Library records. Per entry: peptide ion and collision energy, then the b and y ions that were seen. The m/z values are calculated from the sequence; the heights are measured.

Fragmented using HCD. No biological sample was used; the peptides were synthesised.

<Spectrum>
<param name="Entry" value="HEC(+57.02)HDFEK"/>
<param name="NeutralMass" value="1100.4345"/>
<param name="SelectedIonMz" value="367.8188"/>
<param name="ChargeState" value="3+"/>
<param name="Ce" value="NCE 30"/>
<mz_array>147.113 267.109 276.155 282.603 338.158 340.116 413.650 418.174 423.224 427.139 478.172 538.251 564.198 675.310 679.225 826.294</mz_array>
<intensity_array>18 11 7 23 1 100 13 2 7 4 9 11 2 2 16 2</intensity_array>
<annotation>"y1" "b2" "y2" "b4²⁺" "y5²⁺" "b5²⁺" "b6²⁺" "y6²⁺" "y3" "b3" "b7²⁺" "y4" "b4" "y5" "b5" "b6"</annotation>
</Spectrum>

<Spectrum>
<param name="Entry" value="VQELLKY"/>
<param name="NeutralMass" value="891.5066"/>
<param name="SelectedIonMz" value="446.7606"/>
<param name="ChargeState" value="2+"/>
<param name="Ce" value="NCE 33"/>
<mz_array>182.081 228.134 310.176 356.224 357.177 423.260 470.261 536.344 665.387 793.445</mz_array>
<intensity_array>40 59 100 13 31 30 7 17 44 22</intensity_array>
<annotation>"y1" "b2" "y2" "b6²⁺" "b3" "y3" "b4" "y4" "y5" "y6"</annotation>
</Spectrum>

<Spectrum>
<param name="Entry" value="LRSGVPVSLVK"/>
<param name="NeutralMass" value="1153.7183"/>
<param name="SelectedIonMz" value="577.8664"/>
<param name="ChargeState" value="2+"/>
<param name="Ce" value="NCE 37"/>
<mz_array>147.113 246.181 270.192 305.687 355.221 357.224 359.265 398.737 414.246 446.297 455.279 513.314 545.366 610.367 642.419 709.436 796.468 885.540 909.552 1008.620</mz_array>
<intensity_array>75 46 5 53 7 1 6 23 4 13 2 67 1 2 9 32 100 4 76 17</intensity_array>
<annotation>"y1" "y2" "b2" "b6²⁺" "b7²⁺" "b3" "y3" "b8²⁺" "b4" "y4" "b9²⁺" "b5" "y5" "b6" "y6" "b7" "b8" "y9" "b9" "b10"</annotation>
</Spectrum>

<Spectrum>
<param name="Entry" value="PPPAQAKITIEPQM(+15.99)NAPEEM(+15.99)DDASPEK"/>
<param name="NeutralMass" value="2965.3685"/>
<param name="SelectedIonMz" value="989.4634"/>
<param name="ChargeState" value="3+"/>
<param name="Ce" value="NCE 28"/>
<mz_array>147.113 195.113 276.155 363.203 373.208 402.242 452.766 460.240 491.261 531.277 562.298 573.830 622.356 632.256 646.304 667.774 686.385 690.393 759.903 761.331 798.314 803.477 816.924 852.443 862.343 904.525 908.367 910.869 965.491 975.391 1017.609 1030.012 1037.409 1146.652 1166.452 1218.557 1263.505 1297.591 1334.542 1371.763 1386.639 1410.639 1448.585 1595.620 1703.879 1820.731</mz_array>
<intensity_array>6 9 2 4 40 1 2 15 7 14 10 8 4 28 9 6 11 8 9 6 3 7 14 38 2 9 7 69 2 3 15 1 7 82 5 2 100 2 14 6 7 1 16 5 4 3</intensity_array>
<annotation>"y1" "b2" "y2" "b4" "y3" "b8²⁺" "b9²⁺" "y4" "b5" "y5" "b6" "b11²⁺" "b12²⁺" "y11²⁺" "y6" "y12²⁺" "b13²⁺" "b7" "b14²⁺" "y7" "y14²⁺" "b8" "b15²⁺" "b16²⁺" "y15²⁺" "b9" "y8" "y16²⁺" "b18²⁺" "y17²⁺" "b10" "b19²⁺" "y9" "b11" "y10" "b22²⁺" "y11" "b24²⁺" "y12" "b13" "y25²⁺" "b26²⁺" "y13" "y14" "b16" "y16"</annotation>
</Spectrum>

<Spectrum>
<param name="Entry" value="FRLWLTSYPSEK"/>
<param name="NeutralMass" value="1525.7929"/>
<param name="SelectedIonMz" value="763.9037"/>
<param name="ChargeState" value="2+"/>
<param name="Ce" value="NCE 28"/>
<mz_array>147.113 276.155 304.177 363.187 417.261 460.240 534.287 582.814 603.340 623.304 710.336 716.424 811.383 817.472 904.504 924.467 1067.567 1110.547 1223.631 1251.652 1380.695</mz_array>
<intensity_array>23 14 7 7 3 100 2 1 6 12 11 15 15 13 21 7 100 5 12 14 22</intensity_array>
<annotation>"y1" "y2" "b2" "y3" "b3" "y4" "b8²⁺" "b9²⁺" "b4" "y5" "y6" "b5" "y7" "b6" "b7" "y8" "b8" "y9" "y10" "b10" "b11"</annotation>
</Spectrum>

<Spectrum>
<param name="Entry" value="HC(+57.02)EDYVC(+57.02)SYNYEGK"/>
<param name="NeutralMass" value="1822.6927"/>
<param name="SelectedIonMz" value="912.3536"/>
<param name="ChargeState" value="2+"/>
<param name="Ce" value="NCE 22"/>
<mz_array>204.134 298.097 333.177 427.139 542.166 610.283 705.230 804.298 843.824 860.378 964.329 1020.409 1119.478 1282.541 1397.568 1526.610 1686.641</mz_array>
<intensity_array>49 100 20 14 59 12 37 60 78 46 23 63 44 40 13 43 14</intensity_array>
<annotation>"y2" "b2" "y3" "b3" "b4" "y5" "b5" "b6" "y13²⁺" "y7" "b7" "y8" "y9" "y10" "y11" "y12" "y13"</annotation>
</Spectrum>

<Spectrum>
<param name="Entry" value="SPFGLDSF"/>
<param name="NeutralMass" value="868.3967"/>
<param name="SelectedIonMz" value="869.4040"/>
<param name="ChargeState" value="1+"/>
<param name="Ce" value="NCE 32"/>
<mz_array>166.086 185.092 253.118 332.160 368.145 389.182 502.266 538.251 617.293 685.319 704.325 782.372</mz_array>
<intensity_array>8 54 20 39 7 100 39 5 50 9 11 21</intensity_array>
<annotation>"y1" "b2" "y2" "b3" "y3" "b4" "b5" "y5" "b6" "y6" "b7" "y7"</annotation>
</Spectrum>

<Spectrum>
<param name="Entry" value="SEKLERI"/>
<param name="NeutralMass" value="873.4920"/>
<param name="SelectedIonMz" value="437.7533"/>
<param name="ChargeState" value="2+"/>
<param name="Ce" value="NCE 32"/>
<mz_array>132.102 217.082 288.203 329.716 345.177 372.206 394.237 417.246 458.261 530.330 658.425 787.467</mz_array>
<intensity_array>4 19 12 33 2 7 4 58 6 100 79 4</intensity_array>
<annotation>"y1" "b2" "y2" "y5²⁺" "b3" "b6²⁺" "y6²⁺" "y3" "b4" "y4" "y5" "y6"</annotation>
</Spectrum>

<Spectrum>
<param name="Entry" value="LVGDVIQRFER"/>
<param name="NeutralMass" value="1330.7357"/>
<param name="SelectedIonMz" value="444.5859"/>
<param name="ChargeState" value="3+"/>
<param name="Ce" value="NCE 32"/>
<mz_array>175.119 213.160 424.741 451.230 474.275 531.788 560.299 609.833</mz_array>
<intensity_array>9 5 2 2 34 3 100 33</intensity_array>
<annotation>"y1" "b2" "y6²⁺" "y3" "y7²⁺" "y8²⁺" "y9²⁺" "y10²⁺"</annotation>
</Spectrum>

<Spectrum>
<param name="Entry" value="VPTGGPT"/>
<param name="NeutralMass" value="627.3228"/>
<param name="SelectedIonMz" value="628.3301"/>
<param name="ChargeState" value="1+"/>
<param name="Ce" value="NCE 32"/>
<mz_array>197.128 217.118 274.140 298.176 331.161 355.198 412.219 432.209 529.262</mz_array>
<intensity_array>27 50 16 18 12 13 32 12 100</intensity_array>
<annotation>"b2" "y2" "y3" "b3" "y4" "b4" "b5" "y5" "y6"</annotation>
</Spectrum>

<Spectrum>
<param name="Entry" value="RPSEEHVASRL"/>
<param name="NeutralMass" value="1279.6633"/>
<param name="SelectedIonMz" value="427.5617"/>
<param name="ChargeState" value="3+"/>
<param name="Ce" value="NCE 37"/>
<mz_array>254.161 288.203 341.193 341.703 368.672 375.235 418.206 446.272 453.725 470.236 514.262 545.341 562.788 599.278 682.399 736.337 811.442 1027.517 1124.569</mz_array>
<intensity_array>5 2 6 7 31 11 2 89 1 33 1 64 3 100 9 21 2 3 1</intensity_array>
<annotation>"b2" "y2" "b3" "y6²⁺" "b6²⁺" "y3" "b7²⁺" "y4" "b8²⁺" "b4" "y9²⁺" "y5" "y10²⁺" "b5" "y6" "b6" "y7" "y9" "y10"</annotation>
</Spectrum>

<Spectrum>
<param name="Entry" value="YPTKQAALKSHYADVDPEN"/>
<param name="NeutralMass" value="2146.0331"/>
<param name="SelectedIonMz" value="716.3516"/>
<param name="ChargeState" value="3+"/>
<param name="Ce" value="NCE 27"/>
<mz_array>133.061 261.123 359.156 362.171 474.183 490.266 613.338 618.325 689.362 694.870 730.388 760.399 787.902 837.436 873.483 894.949 943.476 943.966 1001.578 1007.997</mz_array>
<intensity_array>16 1 21 1 3 1 2 2 1 4 3 2 6 16 3 100 4 3 1 20</intensity_array>
<annotation>"y1" "b2" "y3" "b3" "y4" "b4" "b11²⁺" "b5" "b6" "b12²⁺" "b13²⁺" "b7" "b14²⁺" "b15²⁺" "b8" "b16²⁺" "b17²⁺" "y17²⁺" "b9" "b18²⁺"</annotation>
</Spectrum>

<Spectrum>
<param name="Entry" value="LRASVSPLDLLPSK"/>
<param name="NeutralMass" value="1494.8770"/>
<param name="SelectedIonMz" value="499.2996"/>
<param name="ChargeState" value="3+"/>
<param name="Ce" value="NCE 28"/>
<mz_array>147.113 234.145 270.192 307.685 331.198 356.211 412.753 428.262 441.768 444.282 470.267 485.284 526.809 527.330 557.366 614.362 672.393 785.477 824.499 882.529 939.526 969.562 1052.610</mz_array>
<intensity_array>5 5 1 13 66 32 2 6 68 21 7 8 2 30 16 100 76 23 4 21 11 1 4</intensity_array>
<annotation>"y1" "y2" "b2" "b6²⁺" "y3" "b7²⁺" "b8²⁺" "b4" "y8²⁺" "y4" "b9²⁺" "y9²⁺" "b10²⁺" "b5" "y5" "b6" "y6" "y7" "b8" "y8" "b9" "y9" "b10"</annotation>
</Spectrum>